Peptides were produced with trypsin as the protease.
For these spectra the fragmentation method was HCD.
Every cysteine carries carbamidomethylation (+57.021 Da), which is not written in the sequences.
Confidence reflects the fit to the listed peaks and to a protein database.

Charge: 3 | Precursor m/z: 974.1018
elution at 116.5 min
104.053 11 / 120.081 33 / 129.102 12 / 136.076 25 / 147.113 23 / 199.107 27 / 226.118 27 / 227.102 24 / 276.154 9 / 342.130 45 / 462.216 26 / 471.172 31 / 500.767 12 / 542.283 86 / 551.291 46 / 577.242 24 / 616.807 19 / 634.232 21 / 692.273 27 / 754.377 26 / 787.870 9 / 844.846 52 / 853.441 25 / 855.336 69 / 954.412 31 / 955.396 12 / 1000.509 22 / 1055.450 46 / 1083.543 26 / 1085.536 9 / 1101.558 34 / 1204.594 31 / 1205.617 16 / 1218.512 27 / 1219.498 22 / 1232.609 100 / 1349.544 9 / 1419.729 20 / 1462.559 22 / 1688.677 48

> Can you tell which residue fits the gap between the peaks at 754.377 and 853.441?
The interval measures 99.064 and matches valine (V), residue mass 99.068.

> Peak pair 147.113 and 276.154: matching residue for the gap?
Peak-to-peak difference 129.041; matches glutamate (E), residue mass 129.043.

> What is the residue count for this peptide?
The peptide has 25 residues.

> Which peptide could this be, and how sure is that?
PQVTRGDVFTMPEDEYTVYDDGEEK
Reliability: firm
Lower-ranked matches: none found

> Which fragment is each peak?
147.113	y1
276.154	y2
462.216	y4
577.242	y5
692.273	y6
855.336	y7
954.412	y8
1055.450	y9
1218.512	y10
1462.559	y12
1688.677	y14
844.846	y14++
226.118	b2
754.377	b7
853.441	b8
1000.509	b9
500.767	b9++
1101.558	b10
551.291	b10++
1232.609	b11
616.807	b11++
129.102	y1-H2O
1083.543	b10-H2O
542.283	b10-H2O++
199.107	internal PE-CO
227.102	internal PE
342.130	internal PED
471.172	internal PEDE
634.232	internal PEDEY
104.053	imm(M)
120.081	imm(F)
136.076	imm(Y)

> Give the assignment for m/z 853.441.
Peak at m/z 853.441, assigned b8: the first 8 residues (PQVTRGDV), charge 1+.

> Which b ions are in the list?
b2, b7, b8, b9, b10 and b11.

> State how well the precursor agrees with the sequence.
Using the theoretical m/z of 974.0992, one obtains an error of +2.7 ppm.